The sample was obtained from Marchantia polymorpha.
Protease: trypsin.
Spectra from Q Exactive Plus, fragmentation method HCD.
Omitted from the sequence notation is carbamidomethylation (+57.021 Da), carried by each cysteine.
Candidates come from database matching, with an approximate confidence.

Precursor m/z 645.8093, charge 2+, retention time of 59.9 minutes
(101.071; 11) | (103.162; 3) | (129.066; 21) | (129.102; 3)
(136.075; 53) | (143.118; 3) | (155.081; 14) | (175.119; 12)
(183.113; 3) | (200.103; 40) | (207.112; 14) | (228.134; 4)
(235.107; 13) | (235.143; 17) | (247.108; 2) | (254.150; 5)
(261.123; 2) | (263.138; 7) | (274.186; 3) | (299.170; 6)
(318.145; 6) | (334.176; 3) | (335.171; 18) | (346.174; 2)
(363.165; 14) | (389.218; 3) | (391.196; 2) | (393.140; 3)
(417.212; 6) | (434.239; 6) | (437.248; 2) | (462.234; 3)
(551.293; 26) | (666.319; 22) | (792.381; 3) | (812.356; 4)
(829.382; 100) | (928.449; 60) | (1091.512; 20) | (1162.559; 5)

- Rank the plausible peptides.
  GAAYVYDNYVR (confidence 0.99)

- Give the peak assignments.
  a2 at 101.07 | b2 at 129.07 | Y immonium at 136.08 | y1 at 175.12 | b3 at 200.10 | int AY-CO at 207.11 | int AY at 235.11 | int YV-CO at 235.14 | int YV at 263.14 | y2 at 274.19 | int AYV at 334.18 | a4 at 335.17 | b4 at 363.17 | int YDN at 393.14 | a5 at 434.24 | y3 at 437.25 | b5 at 462.23 | y4 at 551.29 | y5 at 666.32 | y6-NH3 at 812.36 | y6 at 829.38 | y7 at 928.45 | y8 at 1091.51 | y9 at 1162.56